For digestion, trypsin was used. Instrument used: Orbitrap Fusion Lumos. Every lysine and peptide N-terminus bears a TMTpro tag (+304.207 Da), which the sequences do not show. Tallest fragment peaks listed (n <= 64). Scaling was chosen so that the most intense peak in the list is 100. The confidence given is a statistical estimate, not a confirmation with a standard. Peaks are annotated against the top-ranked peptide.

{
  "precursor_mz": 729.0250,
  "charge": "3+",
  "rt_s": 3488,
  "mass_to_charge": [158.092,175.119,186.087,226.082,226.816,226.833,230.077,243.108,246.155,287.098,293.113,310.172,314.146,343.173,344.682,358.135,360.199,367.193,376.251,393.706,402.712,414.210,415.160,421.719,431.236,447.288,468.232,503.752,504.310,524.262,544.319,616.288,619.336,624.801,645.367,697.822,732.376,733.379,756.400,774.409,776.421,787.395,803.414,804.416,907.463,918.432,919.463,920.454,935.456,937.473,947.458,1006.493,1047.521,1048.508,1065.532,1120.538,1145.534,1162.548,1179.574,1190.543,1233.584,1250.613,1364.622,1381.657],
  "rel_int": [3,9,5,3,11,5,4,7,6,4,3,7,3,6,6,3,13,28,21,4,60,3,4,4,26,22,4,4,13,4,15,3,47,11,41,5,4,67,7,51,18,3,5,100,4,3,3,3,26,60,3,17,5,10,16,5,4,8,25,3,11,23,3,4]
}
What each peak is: 158.09: y1-NH3+; 175.12: y1+; 186.09: NA internal; 230.08: DN internal; 243.11: NQ internal; 246.16: y2+; 287.10: GDN internal; 293.11: YE internal; 314.15: ANQ internal; 343.17: y3-NH3+; 358.14: AGDN internal; 360.20: y3+; 376.25: b1+; 414.21: y4-NH3+; 431.24: y4+; 447.29: b2+; 504.31: b3+; 524.26: y9-H2O++; 544.32: y5+; 619.34: b4+; 645.37: y6+; 733.38: b5+; 756.40: y7-H2O+; 774.41: y7+; 776.42: a6+; 787.40: b6-NH3+; 804.42: b6+; 907.46: a7+; 918.43: b7-NH3+; 919.46: y8-H2O+; 920.45: y8-NH3+; 935.46: b7+; 937.47: y8+; 1006.49: b8+; 1047.52: y9-H2O+; 1048.51: y9-NH3+; 1065.53: y9+; 1120.54: b9+; 1162.55: y10-NH3+; 1179.57: y10+; 1233.58: y11-NH3+; 1250.61: y11+; 1364.62: y12-NH3+; 1381.66: y12+
Rank 1: AAGDNAMANQYETLANAR (confident, 99%)
Intensity explained: 80%
Backbone bonds with an ion: 17 of 17
Measured neutral mass: 2184.053 Da